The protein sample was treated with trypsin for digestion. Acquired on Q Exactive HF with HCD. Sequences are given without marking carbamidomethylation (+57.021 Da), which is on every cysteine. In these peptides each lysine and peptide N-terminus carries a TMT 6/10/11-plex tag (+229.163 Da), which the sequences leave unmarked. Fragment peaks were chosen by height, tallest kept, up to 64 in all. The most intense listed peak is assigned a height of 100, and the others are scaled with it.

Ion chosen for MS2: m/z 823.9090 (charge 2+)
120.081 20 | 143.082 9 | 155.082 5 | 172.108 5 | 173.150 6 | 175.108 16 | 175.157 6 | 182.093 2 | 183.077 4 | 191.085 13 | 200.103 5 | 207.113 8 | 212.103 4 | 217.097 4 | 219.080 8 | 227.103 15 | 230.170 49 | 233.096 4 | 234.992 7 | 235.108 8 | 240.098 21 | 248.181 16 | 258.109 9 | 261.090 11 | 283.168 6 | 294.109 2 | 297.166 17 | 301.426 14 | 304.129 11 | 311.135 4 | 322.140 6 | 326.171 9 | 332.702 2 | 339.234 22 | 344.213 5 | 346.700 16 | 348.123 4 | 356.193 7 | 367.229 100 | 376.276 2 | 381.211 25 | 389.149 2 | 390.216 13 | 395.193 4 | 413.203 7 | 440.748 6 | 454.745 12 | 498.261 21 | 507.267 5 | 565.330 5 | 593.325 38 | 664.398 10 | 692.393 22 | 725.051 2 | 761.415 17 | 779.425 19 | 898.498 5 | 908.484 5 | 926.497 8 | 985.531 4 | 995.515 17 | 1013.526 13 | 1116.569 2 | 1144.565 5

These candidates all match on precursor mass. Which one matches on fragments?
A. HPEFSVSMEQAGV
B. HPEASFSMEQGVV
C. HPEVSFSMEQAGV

C, i.e. HPEVSFSMEQAGV.

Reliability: 99%
Peak assignments: 120.081 imm F | 172.108 internal QA-28 | 175.108 y2 | 191.085 internal SM-28 | 200.103 internal QA | 207.113 internal SF-28 | 217.097 internal SF-18 | 219.080 internal SM | 227.103 internal PE | 230.170 cleaved tag | 233.096 internal ME-28 | 235.108 internal SF | 240.098 internal EQ-18 | 258.109 internal EQ | 261.090 internal ME | 304.129 internal SFS-18 | 322.140 internal SFS | 326.171 internal PEV | 339.234 a1 | 348.123 internal SME | 356.193 y4-18 | 367.229 b1 | 389.149 internal MEQ | 413.203 internal PEVS | 454.745 b6-18(2+) | 498.261 b7-18(2+) | 507.267 b7(2+) | 565.330 a3 | 593.325 b3 | 664.398 a4 | 692.393 b4 | 761.415 b5-18 | 779.425 b5 | 898.498 a6 | 908.484 b6-18 | 926.497 b6 | 985.531 a7 | 995.515 b7-18 | 1013.526 b7 | 1116.569 a8 | 1144.565 b8